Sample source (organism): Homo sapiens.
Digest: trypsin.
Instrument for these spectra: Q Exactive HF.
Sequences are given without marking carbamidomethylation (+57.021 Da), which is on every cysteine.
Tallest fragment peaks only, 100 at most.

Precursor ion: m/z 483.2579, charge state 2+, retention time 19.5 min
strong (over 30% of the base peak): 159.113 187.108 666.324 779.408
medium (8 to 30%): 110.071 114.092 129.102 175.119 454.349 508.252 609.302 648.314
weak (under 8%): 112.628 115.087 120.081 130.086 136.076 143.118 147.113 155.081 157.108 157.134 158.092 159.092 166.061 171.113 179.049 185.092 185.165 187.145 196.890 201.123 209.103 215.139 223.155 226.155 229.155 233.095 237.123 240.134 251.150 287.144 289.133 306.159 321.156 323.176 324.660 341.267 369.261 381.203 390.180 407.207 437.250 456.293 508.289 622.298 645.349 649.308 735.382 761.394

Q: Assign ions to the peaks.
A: 175.119: y1 +R; 306.159: y2 +M; 407.207: y3 +T; 508.252: y4 +T; 609.302: y5 +T; 666.324: y6 +G; 779.408: y7 +L; 187.108: b2 +SV; 157.108: y1-H2O; 158.092: y1-NH3; 289.133: y2-NH3; 390.180: y3-NH3; 648.314: y6-H2O; 324.660: y6-H2O^2; 761.394: y7-H2O; 381.203: y7-H2O^2; 159.113: a2; 143.118: internal-LG-CO; 171.113: internal-LG; 233.095: internal-TM

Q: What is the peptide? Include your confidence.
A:
1) SVLGTTTMR - near certain, 99%

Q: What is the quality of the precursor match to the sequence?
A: Computed m/z 483.2579, giving +0.1 ppm error.

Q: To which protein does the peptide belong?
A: Mucin-5B (MUC5B, Q9HC84), residues 5179 to 5187.

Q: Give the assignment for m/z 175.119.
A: Peak m/z 175.119 -> y1: the last residue (R), charge 1+.